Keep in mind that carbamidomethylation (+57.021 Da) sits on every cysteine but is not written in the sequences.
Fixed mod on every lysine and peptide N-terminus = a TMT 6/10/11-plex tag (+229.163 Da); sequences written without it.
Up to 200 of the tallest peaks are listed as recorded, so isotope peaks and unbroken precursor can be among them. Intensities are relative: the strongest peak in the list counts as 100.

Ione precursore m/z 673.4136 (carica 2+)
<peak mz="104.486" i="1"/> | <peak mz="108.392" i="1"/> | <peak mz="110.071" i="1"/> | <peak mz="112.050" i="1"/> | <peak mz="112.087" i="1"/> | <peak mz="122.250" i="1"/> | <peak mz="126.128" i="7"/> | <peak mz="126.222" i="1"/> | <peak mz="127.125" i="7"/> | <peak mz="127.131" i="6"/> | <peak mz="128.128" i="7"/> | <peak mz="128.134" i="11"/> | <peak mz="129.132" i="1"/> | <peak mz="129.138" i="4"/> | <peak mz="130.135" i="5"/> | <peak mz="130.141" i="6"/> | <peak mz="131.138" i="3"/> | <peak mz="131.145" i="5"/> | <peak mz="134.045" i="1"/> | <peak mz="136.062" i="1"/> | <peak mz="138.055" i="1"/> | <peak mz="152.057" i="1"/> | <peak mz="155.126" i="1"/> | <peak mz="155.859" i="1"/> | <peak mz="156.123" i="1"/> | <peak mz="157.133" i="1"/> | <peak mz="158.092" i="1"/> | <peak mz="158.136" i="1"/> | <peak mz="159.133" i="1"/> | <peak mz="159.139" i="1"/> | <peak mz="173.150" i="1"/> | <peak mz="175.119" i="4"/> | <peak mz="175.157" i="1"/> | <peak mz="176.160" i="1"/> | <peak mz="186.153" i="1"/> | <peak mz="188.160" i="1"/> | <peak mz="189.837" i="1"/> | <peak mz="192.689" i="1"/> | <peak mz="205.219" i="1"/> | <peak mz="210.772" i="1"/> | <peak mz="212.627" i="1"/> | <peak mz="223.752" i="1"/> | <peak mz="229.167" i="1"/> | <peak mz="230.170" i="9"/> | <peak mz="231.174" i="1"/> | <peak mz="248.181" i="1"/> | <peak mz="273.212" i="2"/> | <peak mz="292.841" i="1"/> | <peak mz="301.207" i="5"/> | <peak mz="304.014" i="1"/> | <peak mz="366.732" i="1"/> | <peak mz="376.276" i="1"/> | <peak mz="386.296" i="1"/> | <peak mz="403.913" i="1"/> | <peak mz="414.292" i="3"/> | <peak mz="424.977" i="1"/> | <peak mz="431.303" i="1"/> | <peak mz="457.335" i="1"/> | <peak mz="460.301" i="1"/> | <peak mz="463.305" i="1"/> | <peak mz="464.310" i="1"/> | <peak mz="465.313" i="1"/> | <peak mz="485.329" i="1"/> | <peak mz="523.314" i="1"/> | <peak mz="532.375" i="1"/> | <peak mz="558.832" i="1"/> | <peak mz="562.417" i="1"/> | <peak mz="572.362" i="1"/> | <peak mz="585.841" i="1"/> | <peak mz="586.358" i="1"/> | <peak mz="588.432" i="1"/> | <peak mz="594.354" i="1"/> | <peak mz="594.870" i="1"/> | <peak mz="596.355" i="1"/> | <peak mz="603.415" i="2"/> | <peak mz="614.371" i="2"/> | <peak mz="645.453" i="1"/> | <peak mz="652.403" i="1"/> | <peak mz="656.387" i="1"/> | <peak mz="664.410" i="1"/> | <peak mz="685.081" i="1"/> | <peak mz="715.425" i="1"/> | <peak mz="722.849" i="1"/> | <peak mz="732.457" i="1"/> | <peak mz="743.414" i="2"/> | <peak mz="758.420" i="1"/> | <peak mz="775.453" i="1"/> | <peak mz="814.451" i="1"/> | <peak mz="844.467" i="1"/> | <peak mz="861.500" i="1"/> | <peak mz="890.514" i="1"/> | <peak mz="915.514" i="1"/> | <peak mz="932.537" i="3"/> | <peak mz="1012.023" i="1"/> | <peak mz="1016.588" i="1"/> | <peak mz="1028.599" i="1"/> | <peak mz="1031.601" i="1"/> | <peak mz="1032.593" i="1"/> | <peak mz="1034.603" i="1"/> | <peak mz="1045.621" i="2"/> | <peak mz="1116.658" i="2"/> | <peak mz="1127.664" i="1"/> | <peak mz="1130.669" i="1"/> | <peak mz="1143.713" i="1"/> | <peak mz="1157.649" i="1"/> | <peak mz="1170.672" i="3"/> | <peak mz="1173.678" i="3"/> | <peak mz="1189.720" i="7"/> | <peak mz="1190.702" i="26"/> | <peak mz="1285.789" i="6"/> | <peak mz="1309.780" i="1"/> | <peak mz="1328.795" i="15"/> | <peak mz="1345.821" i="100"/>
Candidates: {"ALAEEAKR": 0.90}
PTMs: only the fixed ones; Precursor mass error: -0.3 ppm; Cleavages seen: 7 of 7; Source protein: Plectin (PLEC, Q15149); Order not fixed by the main ion series: none
Fragment ions: 1345.821 [precursor] | 128.134 [tag reporter] | 230.170 [intact tag] | 126.128 [tag reporter] | 127.125 [tag reporter] | 128.128 [tag reporter] | 127.131 [tag reporter] | 130.141 [tag reporter] | 130.135 [tag reporter] | 131.145 [tag reporter] | 301.207 [b1] | 175.119 [y1] | 129.138 [tag reporter] | 131.138 [tag reporter] | 414.292 [b2] | 932.537 [y6] | 1045.621 [y7] | 614.371 [b4] | 603.415 [y3] | 273.212 [a1] | 743.414 [b5] | 485.329 [b3] | 732.457 [y4] | 386.296 [a2] | 523.314 [y7 2+] | 596.355 [b4-H2O] | 664.410 [precursor-H2O 2+] | 814.451 [b6] | 586.358 [b7 2+] | 861.500 [y5] | 231.174 [intact tag isotope] | 366.732 [y4 2+] | 129.132 [tag reporter] | 158.092 [y1-NH3] | 915.514 [y6-NH3] | 715.425 [y4-NH3] | 532.375 [y2] | 1028.599 [y7-NH3] | 844.467 [y5-NH3] | 457.335 [a3] | 112.087 [imm R-NH3]

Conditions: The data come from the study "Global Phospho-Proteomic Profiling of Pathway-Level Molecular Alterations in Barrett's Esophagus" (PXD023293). Sampled organism(s): Homo sapiens. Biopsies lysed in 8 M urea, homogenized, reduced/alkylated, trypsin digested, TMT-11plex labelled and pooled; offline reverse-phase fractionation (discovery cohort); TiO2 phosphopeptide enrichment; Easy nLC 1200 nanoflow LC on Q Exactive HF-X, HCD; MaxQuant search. Experimental condition: material: esophageal biopsy; multiplexed: Barrett's esophagus, paired adjacent normal and non-Barrett's control biopsies. Proteins were cut into peptides with trypsin. Acquired on Q Exactive HF-X. Fragment peaks have been charge-reduced to 1+ wherever their charge could be determined.